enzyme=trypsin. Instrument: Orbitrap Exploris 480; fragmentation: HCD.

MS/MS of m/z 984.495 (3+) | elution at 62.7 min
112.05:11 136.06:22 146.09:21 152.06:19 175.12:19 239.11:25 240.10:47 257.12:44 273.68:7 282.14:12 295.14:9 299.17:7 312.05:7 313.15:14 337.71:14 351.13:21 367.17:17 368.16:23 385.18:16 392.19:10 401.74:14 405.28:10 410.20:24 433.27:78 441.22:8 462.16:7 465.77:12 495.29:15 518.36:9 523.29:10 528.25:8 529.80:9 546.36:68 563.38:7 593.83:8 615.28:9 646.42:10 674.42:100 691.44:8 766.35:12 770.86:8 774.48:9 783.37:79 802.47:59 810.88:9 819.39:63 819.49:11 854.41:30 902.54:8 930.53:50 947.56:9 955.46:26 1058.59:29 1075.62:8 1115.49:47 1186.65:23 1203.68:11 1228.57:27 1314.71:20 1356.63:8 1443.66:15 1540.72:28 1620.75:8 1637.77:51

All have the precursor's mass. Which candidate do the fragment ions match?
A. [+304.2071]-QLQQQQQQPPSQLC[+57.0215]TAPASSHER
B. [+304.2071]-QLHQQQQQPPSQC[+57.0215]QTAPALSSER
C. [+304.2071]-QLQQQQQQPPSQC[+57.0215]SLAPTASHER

Choose A, [+304.2071]-QLQQQQQQPPSQLC[+57.0215]TAPASSHER. Matched fragment ions of the b and y series: 24 for A, 4 for B and 18 for C.

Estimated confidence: firm
Fragment matches: b3 (674.42), y7 (783.37), b1 (433.27), b2 (546.36), y15^2 (819.39), b4 (802.47), y15 (1637.77), b5 (930.53), y10 (1115.49), QQ internal (257.12), y8 (854.41), b6 (1058.59), y14 (1540.72), y11 (1228.57), y9 (955.46), QPPS internal (410.20), b7 (1186.65), b8 (1314.71), y1 (175.12), QQQ internal (385.18), y13 (1443.66), PSQ internal (313.15), y7-17 (766.35), PPS internal (282.14), PPSQL internal (523.29), a3 (646.42), a1 (405.28), y7^2 (392.19), y5 (615.28), a4 (774.48), a2 (518.36), y15-17^2 (810.88), PSQ-18 internal (295.14), a5 (902.54), y4 (528.25), y14^2 (770.86), y15-17 (1620.75), y12 (1356.63), y3 (441.22)